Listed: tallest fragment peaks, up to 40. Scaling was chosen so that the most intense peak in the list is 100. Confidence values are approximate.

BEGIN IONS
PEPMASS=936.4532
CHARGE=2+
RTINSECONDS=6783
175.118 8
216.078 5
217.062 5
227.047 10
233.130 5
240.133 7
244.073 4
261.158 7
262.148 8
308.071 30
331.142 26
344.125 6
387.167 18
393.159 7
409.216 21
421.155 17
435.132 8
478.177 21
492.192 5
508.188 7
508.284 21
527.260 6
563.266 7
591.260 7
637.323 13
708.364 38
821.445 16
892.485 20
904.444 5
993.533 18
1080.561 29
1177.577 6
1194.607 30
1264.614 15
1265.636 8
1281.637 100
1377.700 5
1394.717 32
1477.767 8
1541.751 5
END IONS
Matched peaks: nothing assigned
Assignment: none found

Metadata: For digestion, trypsin was used. Analysis was carried out on Q Exactive.